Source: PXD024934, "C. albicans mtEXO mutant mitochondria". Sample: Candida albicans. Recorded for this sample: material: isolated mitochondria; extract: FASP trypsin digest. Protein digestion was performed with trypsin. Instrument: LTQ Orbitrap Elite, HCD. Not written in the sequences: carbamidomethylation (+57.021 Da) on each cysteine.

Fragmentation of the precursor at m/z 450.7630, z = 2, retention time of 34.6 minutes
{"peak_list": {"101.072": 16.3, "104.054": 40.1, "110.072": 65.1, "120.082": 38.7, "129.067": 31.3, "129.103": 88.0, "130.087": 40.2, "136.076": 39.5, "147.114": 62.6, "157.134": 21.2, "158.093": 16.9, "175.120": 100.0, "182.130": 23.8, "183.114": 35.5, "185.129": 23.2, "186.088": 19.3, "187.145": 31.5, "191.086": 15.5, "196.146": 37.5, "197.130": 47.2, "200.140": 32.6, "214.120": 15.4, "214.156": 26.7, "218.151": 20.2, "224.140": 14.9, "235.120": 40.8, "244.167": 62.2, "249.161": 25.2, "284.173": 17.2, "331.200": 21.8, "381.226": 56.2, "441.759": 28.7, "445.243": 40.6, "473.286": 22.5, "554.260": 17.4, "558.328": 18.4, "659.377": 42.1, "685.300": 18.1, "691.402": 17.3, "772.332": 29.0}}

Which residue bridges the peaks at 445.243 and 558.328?
It works out to 113.085, which fits leucine or isoleucine (L/I) (residue mass 113.084).

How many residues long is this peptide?
Residues: 8.

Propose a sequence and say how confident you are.
QLTINSPK (0.99)

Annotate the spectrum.
147.114 -> y(1) | 244.167 -> y(2) | 331.200 -> y(3) | 445.243 -> y(4) | 558.328 -> y(5) | 659.377 -> y(6) | 129.103 -> y(1)-H2O | 130.087 -> y(1)-NH3 | 214.120 -> y(4)-H2O²⁺ | 224.140 -> b(2)-H2O | 101.072 -> a(1) | 214.156 -> a(2) | 441.759 -> precursor-H2O²⁺

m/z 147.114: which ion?
Peak at m/z 147.114, assigned y(1): the last residue (K), charge 1+.

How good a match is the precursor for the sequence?
Since the calculated m/z is 450.7611, the error works out to +4.2 ppm.

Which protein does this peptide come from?
Dolichyl-diphosphooligosaccharide--protein glycosyltransferase subunit delta (CAALFM_C103600WA, Q5AHZ2), residues 45 to 52.